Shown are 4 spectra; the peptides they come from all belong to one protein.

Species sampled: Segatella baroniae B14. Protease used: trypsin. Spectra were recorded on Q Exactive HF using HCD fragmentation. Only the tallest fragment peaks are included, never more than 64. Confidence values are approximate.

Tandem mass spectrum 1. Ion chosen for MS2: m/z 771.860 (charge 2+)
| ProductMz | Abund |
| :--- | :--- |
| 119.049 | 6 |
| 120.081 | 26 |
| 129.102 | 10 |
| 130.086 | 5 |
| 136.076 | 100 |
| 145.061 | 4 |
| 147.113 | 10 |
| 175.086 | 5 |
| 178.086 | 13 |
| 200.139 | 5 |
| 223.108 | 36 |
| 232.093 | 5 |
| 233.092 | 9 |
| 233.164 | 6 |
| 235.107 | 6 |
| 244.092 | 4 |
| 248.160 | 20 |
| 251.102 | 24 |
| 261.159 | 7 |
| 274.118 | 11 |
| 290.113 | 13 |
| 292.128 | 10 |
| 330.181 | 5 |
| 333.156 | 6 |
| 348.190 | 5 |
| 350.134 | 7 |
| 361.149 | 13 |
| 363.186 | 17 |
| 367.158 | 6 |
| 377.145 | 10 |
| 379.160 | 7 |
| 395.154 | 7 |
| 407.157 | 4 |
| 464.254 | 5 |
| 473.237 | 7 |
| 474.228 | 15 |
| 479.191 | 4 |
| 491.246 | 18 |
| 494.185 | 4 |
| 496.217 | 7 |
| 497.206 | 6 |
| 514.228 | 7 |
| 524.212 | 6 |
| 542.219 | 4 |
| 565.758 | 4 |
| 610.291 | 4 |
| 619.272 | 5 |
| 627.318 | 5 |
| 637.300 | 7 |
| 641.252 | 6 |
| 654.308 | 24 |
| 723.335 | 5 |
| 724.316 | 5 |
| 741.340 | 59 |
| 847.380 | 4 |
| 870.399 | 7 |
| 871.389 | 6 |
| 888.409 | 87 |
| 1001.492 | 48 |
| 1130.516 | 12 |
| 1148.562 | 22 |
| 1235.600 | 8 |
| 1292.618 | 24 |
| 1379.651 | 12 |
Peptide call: YSGSFLFSYQDTK
Confidence in the match: 0.99
Ions assigned: y1 = 147.113; y2 = 248.160; y3 = 363.186; y4 = 491.246; y5 = 654.308; y6 = 741.340; y7 = 888.409; y8 = 1001.492; y9 = 1148.562; y10 = 1235.600; y11 = 1292.618; y12 = 1379.651; b2 = 251.102; b4 = 395.154; b5 = 542.219; y1-H2O = 129.102; y1-NH3 = 130.086; y4-H2O = 473.237; y6-H2O = 723.335; y6-NH3 = 724.316; y7-H2O = 870.399; b2-H2O = 233.092; b3-H2O = 290.113; b4-H2O = 377.145; b5-H2O = 524.212; b6-H2O = 637.300; b8-H2O = 871.389; a2 = 223.108; a4 = 367.158; a5 = 514.228; int SG = 145.061; int SGS = 232.093; int FL-CO = 233.164; int SF = 235.107; int QD = 244.092; int FL = 261.159; int YQ = 292.128; int SFL-H2O = 330.181; int SFL = 348.190; int SYQ-H2O = 361.149; int SYQ = 379.160; int YQD = 407.157; int SYQD = 494.185; immonium F = 120.081; immonium Y = 136.076

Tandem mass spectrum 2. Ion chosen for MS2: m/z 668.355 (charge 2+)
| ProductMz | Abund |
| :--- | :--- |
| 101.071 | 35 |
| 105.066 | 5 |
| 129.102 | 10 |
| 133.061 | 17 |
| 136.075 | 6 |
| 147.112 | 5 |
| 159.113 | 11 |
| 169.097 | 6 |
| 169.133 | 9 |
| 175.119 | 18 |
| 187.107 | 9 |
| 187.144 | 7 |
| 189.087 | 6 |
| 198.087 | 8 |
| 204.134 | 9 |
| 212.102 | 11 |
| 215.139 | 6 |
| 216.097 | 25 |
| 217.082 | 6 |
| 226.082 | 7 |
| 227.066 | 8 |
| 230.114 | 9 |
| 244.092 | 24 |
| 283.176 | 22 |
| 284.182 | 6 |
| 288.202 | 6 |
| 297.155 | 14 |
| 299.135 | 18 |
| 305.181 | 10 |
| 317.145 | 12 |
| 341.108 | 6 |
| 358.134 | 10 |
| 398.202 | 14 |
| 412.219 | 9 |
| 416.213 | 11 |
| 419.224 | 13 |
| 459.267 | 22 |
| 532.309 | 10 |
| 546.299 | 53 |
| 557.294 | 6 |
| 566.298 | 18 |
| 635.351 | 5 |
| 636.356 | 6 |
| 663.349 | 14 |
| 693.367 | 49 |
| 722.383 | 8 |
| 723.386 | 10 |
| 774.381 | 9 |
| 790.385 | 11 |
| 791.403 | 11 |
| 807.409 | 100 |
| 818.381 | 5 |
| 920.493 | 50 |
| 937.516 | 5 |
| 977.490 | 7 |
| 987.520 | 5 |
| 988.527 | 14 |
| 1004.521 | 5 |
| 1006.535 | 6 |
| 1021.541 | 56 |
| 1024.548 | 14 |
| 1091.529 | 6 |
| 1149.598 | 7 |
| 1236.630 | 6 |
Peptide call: VSQTLNFSGNIR
Confidence in the match: 0.99
Ions assigned: y1 = 175.119; y2 = 288.202; y4 = 459.267; y5 = 546.299; y6 = 693.367; y7 = 807.409; y8 = 920.493; y9 = 1021.541; y10 = 1149.598; y11 = 1236.630; b2 = 187.107; b4 = 416.213; y7-NH3 = 790.385; y9-NH3 = 1004.521; y10-H2O²⁺ = 566.298; b2-H2O = 169.097; b3-H2O = 297.155; b4-H2O = 398.202; a2 = 159.113; int TL-CO = 187.144; int SQ-H2O = 198.087; int QT-H2O = 212.102; int TL = 215.139; int SQ = 216.097; int QT = 230.114; int SQT-H2O = 299.135; int SQT = 317.145; immonium Q = 101.071

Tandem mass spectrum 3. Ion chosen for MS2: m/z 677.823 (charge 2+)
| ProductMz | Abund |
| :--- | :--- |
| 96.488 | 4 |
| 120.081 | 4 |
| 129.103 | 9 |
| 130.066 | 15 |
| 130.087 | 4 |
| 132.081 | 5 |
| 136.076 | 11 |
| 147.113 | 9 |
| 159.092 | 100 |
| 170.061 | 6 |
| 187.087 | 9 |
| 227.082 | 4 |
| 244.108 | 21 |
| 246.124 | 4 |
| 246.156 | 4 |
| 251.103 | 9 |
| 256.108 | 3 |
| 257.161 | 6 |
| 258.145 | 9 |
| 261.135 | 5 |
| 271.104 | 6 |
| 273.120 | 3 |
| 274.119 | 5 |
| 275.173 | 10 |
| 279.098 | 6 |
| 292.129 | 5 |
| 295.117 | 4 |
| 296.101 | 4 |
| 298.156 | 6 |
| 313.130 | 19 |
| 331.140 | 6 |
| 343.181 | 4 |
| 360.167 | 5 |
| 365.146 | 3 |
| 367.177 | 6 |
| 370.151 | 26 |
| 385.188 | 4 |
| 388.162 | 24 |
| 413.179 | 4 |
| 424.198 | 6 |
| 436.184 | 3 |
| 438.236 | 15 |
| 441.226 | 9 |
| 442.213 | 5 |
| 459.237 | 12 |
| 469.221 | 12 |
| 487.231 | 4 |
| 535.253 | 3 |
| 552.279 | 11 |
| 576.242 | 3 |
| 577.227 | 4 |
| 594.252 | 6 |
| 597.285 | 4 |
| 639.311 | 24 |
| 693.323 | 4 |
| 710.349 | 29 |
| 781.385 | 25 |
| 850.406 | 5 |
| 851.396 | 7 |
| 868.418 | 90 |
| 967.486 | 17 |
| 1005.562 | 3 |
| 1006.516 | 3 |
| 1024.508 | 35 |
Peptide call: GSWGVSAASNYQK
Confidence in the match: 0.99
Ions assigned: y1 = 147.113; y2 = 275.173; y3 = 438.236; y4 = 552.279; y5 = 639.311; y6 = 710.349; y7 = 781.385; y8 = 868.418; y9 = 967.486; y10 = 1024.508; b3 = 331.140; b4 = 388.162; b5 = 487.231; y1-H2O = 129.103; y1-NH3 = 130.087; y2-H2O = 257.161; y2-NH3 = 258.145; y4-NH3 = 535.253; y6-NH3 = 693.323; y8-H2O = 850.406; y8-NH3 = 851.396; y11-NH3²⁺ = 597.285; b3-H2O = 313.130; b4-H2O = 370.151; b5-H2O = 469.221; a4 = 360.167; a5 = 459.237; int WG = 244.108; int SW-CO = 246.124; int SW-H2O = 256.108; int ASN = 273.120; int SW = 274.119; int YQ = 292.129; int SNY = 365.146; int ASNY = 436.184; immonium Y = 136.076; immonium W = 159.092

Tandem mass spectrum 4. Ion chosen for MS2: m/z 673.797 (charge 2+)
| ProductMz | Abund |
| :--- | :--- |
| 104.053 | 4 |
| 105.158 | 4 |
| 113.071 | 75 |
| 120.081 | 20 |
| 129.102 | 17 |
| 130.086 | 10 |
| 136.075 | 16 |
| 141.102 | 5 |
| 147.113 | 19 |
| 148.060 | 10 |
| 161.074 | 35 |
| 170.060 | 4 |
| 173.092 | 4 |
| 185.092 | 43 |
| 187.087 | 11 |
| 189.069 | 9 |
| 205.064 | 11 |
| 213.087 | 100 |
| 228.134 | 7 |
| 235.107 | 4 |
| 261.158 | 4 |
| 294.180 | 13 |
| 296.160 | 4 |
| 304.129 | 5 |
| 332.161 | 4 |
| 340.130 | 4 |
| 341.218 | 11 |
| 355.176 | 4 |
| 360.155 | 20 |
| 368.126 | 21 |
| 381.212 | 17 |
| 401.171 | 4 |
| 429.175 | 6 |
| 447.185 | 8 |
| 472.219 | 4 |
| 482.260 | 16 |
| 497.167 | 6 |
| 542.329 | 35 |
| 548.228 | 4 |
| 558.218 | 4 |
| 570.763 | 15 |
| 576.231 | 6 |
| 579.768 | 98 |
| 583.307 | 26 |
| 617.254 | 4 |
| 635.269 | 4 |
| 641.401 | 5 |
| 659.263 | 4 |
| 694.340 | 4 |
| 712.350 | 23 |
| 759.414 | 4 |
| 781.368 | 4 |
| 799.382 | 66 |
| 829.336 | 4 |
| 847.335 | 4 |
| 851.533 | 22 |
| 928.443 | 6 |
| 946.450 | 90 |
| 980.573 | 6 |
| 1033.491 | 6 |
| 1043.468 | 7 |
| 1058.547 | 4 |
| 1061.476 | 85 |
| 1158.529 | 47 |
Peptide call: GMPDFSETTSFK
Confidence in the match: 0.99
Ions assigned: y1 = 147.113; y2 = 294.180; y3 = 381.212; y4 = 482.260; y5 = 583.307; y6 = 712.350; y7 = 799.382; y8 = 946.450; y9 = 1061.476; y10 = 1158.529; y10²⁺ = 579.768; b2 = 189.069; y1-H2O = 129.102; y1-NH3 = 130.086; y6-H2O = 694.340; y7-H2O = 781.368; y8-H2O = 928.443; y9-H2O = 1043.468; y10-H2O²⁺ = 570.763; b8-H2O = 847.335; a2 = 161.074; int PD-CO = 185.092; int PD = 213.087; int FS = 235.107; int PDF = 360.155; int PDFS = 447.185; int PDFSE = 576.231; immonium M = 104.053; immonium F = 120.081
Likely also present: M(+15.99)GYEPIVPALNK, charge 2, m/z 674.35; its peaks: b2 = 205.064; y2 = 261.158; b3 = 368.126; b4 = 497.167; y5 = 542.329; y6 = 641.401; y8 = 851.533; y9 = 980.573

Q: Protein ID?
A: LPS-assembly protein LptD central domain-containing protein (PBR_1820, D8DUR9).

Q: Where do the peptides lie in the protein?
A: GSWGVSAASNYQK (297-309), YSGSFLFSYQDTK (313-325), GMPDFSETTSFK (330-341), VSQTLNFSGNIR (834-845).

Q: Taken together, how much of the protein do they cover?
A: Residue count: 50 covered of 923 total (5%).